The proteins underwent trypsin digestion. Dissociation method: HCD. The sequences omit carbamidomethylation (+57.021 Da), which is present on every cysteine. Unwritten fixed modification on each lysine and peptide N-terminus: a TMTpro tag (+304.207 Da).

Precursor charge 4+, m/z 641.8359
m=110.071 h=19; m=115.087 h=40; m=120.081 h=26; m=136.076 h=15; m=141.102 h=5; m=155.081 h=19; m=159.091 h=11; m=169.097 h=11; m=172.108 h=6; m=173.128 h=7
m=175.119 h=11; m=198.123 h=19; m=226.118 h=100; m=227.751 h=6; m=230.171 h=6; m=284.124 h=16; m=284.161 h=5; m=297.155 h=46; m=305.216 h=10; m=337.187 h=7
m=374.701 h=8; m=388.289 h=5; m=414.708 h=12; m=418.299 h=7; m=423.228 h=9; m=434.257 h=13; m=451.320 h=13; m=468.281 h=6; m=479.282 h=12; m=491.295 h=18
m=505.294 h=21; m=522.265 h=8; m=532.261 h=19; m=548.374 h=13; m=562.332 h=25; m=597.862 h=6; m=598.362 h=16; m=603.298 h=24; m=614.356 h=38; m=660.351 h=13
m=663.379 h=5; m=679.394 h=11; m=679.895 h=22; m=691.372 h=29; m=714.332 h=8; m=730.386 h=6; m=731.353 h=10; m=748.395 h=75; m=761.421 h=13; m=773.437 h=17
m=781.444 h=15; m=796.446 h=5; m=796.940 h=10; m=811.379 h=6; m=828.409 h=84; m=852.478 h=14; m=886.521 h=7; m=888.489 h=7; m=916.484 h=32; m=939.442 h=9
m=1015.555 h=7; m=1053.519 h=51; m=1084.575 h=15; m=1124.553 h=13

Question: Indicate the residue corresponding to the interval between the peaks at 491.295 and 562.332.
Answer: The gap comes to 71.037. The residue that fits is alanine (A), residue mass 71.037.

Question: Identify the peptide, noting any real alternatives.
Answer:
  WAEGPAVSLPQAPQPQAGGWGR [0.90]

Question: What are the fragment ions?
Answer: 175.119 y1 +R; 532.261 y5; 603.298 y6 +A; 731.353 y7 +Q; 828.409 y8 +P; 414.708 y8++; 1053.519 y10 +PQ; 1124.553 y11 +A; 491.295 b1 +W; 562.332 b2 +A; 691.372 b3 +E; 748.395 b4 +G; 916.484 b6 +PA; 1015.555 b7 +V; 714.332 y7-NH3; 811.379 y8-NH3; 939.442 y9-NH3; 730.386 b4-H2O; 1084.575 b8-H2O; 663.379 a3; 888.489 a6; 141.102 PA-CO internal; 155.081 GP internal; 169.097 PA internal; 198.123 PQ-CO internal; 226.118 PQ internal; 284.124 EGP internal; 297.155 PQA internal; 468.281 PAVSL internal; 522.265 PQAPQ internal; 159.091 imm(W); 305.216 intact tag

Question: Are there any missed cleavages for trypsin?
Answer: None.

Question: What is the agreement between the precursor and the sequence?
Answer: Compared with the calculated m/z (641.8387), the error amounts to -4.3 ppm.